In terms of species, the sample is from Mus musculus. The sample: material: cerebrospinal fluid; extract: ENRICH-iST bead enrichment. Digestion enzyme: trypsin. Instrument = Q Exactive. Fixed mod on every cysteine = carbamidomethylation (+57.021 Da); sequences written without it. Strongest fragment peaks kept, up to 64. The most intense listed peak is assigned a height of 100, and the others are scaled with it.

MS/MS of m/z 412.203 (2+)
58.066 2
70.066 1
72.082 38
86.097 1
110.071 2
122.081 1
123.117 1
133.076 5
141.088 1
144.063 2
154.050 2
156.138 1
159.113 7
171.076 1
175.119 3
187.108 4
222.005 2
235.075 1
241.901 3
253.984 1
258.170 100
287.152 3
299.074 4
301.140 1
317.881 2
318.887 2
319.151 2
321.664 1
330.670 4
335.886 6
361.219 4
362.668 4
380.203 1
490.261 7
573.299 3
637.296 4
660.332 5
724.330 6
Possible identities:
1. VSM[+15.9949]ESVR: 99%
Chemical formula: C32H58N10O13S; Intensity explained: 40%; Bond coverage: 5 of 6; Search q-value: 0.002; Observed mass: 822.391 Da
Peak annotations: 175.119 = y1 +R | 361.219 = y3 +SV | 490.261 = y4 +E | 637.296 = y5 +M[+15.9949] | 319.151 = y5^2 | 724.330 = y6 +S | 362.668 = y6^2 | 187.108 = b2 +VS | 573.299 = y5-CH4SO | 287.152 = y5-CH4SO^2 | 660.332 = y6-CH4SO | 330.670 = y6-CH4SO^2 | 159.113 = a2 | 380.203 = precursor-CH4SO^2 | 72.082 = imm. V